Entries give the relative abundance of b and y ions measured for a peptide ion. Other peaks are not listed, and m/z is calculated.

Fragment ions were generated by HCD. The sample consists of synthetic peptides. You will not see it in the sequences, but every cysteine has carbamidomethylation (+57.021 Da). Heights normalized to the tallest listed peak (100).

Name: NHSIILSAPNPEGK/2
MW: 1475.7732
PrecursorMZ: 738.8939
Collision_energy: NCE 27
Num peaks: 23
147.113 4 y1
204.134 14 y2
252.109 100 b2
333.177 1 y3
339.141 34 b3
430.230 34 y4
452.225 29 b4
544.273 3 y5
565.309 37 b5
641.325 51 y6
678.393 26 b6
681.872 18 y13^2+
712.362 29 y7
765.425 10 b7
799.394 53 y8
836.462 11 b8
912.479 54 y9
1025.563 60 y10
1047.558 8 b10
1138.647 34 y11
1225.679 70 y12
1273.654 4 b12
1330.675 2 b13

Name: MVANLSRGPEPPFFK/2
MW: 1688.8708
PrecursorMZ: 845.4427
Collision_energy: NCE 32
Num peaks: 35
147.113 26 y1
231.116 26 b2
294.181 38 y2
302.153 8 b3
415.221 1 b8^2+
416.196 6 b4
441.250 4 y3
528.269 5 b10^2+
529.280 5 b5
538.302 21 y4
576.795 10 b11^2+
616.312 2 b6
625.322 10 b12^2+
635.355 91 y5
637.848 1 y11^2+
694.870 4 y12^2+
698.856 4 b13^2+
730.388 10 y13^2+
764.398 1 y6
772.413 13 b7
779.922 5 y14^2+
829.435 7 b8
861.451 4 y7
918.472 6 y8
926.488 3 b9
1055.530 100 b10
1074.573 3 y9
1152.583 8 b11
1161.605 12 y10
1249.636 1 b12
1274.689 6 y11
1388.732 5 y12
1396.704 15 b13
1459.769 12 y13
1543.773 4 b14

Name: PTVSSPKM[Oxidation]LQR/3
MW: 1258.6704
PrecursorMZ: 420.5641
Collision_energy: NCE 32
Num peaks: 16
175.119 100 y1
199.108 31 b2
303.178 15 y2
385.208 7 b4
394.726 58 y6^2+
416.262 33 y3
438.242 23 y7^2+
479.257 14 b9^2+
481.758 40 y8^2+
531.292 31 y9^2+
569.293 8 b6
581.816 42 y10^2+
691.392 14 y5
788.445 36 y6
875.477 10 y7
962.509 44 y8

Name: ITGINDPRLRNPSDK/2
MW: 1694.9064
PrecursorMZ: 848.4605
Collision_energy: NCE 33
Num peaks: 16
147.113 1 y1
215.139 1 b2
272.160 1 b3
446.225 2 y4
541.807 100 y9^2+
560.267 1 y5
568.830 1 b10^2+
614.314 7 b6
625.852 4 b11^2+
717.894 1 b13^2+
741.395 1 y13^2+
775.408 45 b14^2+
829.453 1 y7
867.468 1 b8
1082.607 6 y9
1136.653 1 b10

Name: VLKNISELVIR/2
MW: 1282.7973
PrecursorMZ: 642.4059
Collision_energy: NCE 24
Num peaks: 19
175.119 7 y1
213.160 9 b2
288.203 5 y2
341.255 8 b3
387.271 2 y3
455.298 13 b4
500.355 5 y4
536.330 100 y9^2+
568.382 14 b5
592.872 25 y10^2+
629.398 6 y5
716.430 40 y6
784.456 2 b7
829.514 21 y7
897.540 2 b8
943.557 62 y8
996.609 2 b9
1071.652 19 y9
1109.693 2 b10

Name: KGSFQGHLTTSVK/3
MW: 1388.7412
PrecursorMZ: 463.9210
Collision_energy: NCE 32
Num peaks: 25
147.113 70 y1
186.124 8 b2
246.181 11 y2
333.213 9 y3
393.229 15 y7^2+
420.224 8 b4
421.740 7 y8^2+
428.227 12 b8^2+
434.261 15 y4
478.751 18 b9^2+
485.769 8 y9^2+
529.275 10 b10^2+
535.309 53 y5
559.304 20 y10^2+
572.791 10 b11^2+
602.820 24 y11^2+
605.304 21 b6
622.325 18 b12^2+
631.330 100 y12^2+
648.393 54 y6
785.452 9 y7
842.473 25 y8
855.447 4 b8
956.495 3 b9
970.532 7 y9

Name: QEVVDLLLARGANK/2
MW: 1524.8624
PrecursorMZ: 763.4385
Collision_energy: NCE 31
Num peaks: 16
147.113 33 y1
258.108 66 b2
261.156 24 y2
357.177 63 b3
389.214 11 y4
545.315 8 y5
616.353 61 y6
634.888 13 y12^2+
684.356 7 b6
699.409 9 y13^2+
729.437 70 y7
842.521 73 y8
955.605 47 y9
1070.632 100 y10
1169.700 76 y11
1268.769 49 y12

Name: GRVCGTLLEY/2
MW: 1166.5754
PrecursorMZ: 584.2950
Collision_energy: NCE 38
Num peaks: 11
182.081 69 y1
214.130 5 b2
311.124 3 y2
313.198 3 b3
316.153 4 b6^2+
473.229 5 b4
530.250 4 b5
631.298 39 b6
744.382 100 b7
857.466 49 b8
986.509 29 b9

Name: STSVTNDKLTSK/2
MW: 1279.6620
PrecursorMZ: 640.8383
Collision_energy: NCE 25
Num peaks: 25
147.113 8 y1
189.087 22 b2
234.145 20 y2
276.119 14 b3
335.193 16 y3
375.187 7 b4
448.277 9 y4
453.748 9 y8^2+
476.235 7 b5
503.282 20 y9^2+
524.269 1 b10^2+
546.798 100 y10^2+
576.372 16 y5
590.278 1 b6
597.322 18 y11^2+
691.398 9 y6
705.305 8 b7
805.441 25 y7
833.400 3 b8
906.489 78 y8
946.484 12 b9
1005.557 18 y9
1047.532 14 b10
1092.589 39 y10
1134.564 8 b11

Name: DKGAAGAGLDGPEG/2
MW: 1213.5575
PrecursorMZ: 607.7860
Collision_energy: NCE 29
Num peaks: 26
205.082 3 y2
244.129 11 b2
301.151 5 b3
302.135 100 y3
314.656 1 b8^2+
359.156 53 y4
371.198 2 b9^2+
372.188 25 b4
428.712 4 b10^2+
443.225 41 b5
457.222 9 b11^2+
474.183 27 y5
500.246 14 b6
505.749 8 b12^2+
570.270 11 b13^2+
571.283 53 b7
587.267 6 y6
628.305 20 b8
644.289 24 y7
715.326 6 y8
741.389 43 b9
772.347 15 y9
843.384 11 y10
856.416 53 b10
913.437 73 b11
971.443 4 y12